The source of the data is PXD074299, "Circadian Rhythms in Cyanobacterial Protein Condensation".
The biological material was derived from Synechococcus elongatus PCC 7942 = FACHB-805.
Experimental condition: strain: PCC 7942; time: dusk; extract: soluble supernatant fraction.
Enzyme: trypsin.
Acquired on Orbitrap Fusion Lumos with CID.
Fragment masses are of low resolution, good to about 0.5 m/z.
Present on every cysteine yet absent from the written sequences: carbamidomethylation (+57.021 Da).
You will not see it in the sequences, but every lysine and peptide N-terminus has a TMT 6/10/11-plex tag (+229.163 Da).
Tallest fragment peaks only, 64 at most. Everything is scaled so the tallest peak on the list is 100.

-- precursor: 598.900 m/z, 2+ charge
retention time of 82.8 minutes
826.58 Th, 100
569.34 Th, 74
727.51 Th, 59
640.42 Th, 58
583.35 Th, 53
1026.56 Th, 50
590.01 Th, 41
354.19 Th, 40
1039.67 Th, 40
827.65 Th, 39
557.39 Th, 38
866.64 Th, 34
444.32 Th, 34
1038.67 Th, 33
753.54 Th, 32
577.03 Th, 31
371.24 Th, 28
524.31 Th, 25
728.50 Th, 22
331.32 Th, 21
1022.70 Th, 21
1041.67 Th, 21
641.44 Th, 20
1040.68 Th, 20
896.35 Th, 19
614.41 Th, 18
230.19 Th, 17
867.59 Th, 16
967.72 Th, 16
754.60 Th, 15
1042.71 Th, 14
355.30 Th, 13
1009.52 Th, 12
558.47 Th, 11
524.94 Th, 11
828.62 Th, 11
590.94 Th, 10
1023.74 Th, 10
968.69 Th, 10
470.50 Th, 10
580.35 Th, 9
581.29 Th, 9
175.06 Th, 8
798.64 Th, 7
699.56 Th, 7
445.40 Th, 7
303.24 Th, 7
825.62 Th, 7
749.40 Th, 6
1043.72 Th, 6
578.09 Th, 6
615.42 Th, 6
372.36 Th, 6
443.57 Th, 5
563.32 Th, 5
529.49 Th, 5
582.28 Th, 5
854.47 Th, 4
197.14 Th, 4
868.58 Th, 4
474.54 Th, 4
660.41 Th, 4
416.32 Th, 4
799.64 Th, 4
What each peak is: 175.06 = y1; 303.24 = a1; 331.32 = b1; 354.19 = y3-17; 355.30 = y3-17 13C; 371.24 = y3; 372.36 = y3 13C; 416.32 = a2; 444.32 = b2; 445.40 = b2 13C; 529.49 = a3; 557.39 = b3; 558.47 = b3 13C; 583.35 = y5; 590.01 = parent-18^2+; 614.41 = b4; 615.42 = b4 13C; 640.42 = y6; 641.44 = y6 13C; 699.56 = a5; 727.51 = b5; 728.50 = b5 13C; 753.54 = y7; 754.60 = y7 13C; 798.64 = a6; 826.58 = b6; 827.65 = b6 13C; 866.64 = y8; 867.59 = y8 13C; 1022.70 = b8; 1023.74 = b8 13C
Peptide: TLLGLVPVR (confidence 0.99)
Monoisotopic mass: 1195.7855 Da; Intensity explained: 61%; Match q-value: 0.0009; Protein match: ATPase (Synpcc7942_0815, Q31Q22); Protein positions: 52-60; Residues the ladder does not order: P7-V8